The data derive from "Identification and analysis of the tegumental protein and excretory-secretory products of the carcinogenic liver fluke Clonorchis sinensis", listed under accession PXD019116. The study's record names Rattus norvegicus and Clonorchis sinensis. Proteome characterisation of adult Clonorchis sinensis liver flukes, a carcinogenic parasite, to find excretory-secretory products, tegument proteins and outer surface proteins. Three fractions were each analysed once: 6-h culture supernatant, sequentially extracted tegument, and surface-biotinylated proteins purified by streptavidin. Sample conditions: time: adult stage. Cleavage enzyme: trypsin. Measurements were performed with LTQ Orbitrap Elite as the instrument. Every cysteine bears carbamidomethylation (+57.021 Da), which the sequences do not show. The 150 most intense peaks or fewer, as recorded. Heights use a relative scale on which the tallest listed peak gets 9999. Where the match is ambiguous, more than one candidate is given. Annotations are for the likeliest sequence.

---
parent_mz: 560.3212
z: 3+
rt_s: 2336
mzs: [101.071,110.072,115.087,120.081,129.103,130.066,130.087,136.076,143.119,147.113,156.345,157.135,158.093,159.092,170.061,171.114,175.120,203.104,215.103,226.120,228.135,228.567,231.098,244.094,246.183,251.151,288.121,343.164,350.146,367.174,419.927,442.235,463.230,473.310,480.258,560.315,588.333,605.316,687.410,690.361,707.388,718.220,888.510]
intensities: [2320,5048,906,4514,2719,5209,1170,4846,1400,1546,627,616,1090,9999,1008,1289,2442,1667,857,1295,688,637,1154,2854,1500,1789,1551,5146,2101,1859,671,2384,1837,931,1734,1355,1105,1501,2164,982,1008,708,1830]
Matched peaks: 147.113 = y1, 246.183 = y2, 473.310 = y4, 588.333 = y5, 687.410 = y6, 367.174 = b3, 480.258 = b4, 707.388 = b6, 129.103 = y1-18, 130.087 = y1-17, 350.146 = b3-17, 463.230 = b4-17, 690.361 = b6-17, 101.071 = a1, 560.315 = prec(3+), 215.103 = internal VD, 228.135 = internal IN, 244.094 = internal DQ, 251.151 = internal HL, 343.164 = internal VDQ, 110.072 = Imm-H, 159.092 = Imm-W
Best match: QTHLINWVVDQVVK - 0.99
Error: +12.8 ppm
Intensity explained: 58%
Backbone bonds with an ion: 8 of 13
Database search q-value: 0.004
Observed mass: 1677.942 Da
Peptide ends: one end was not made by the enzyme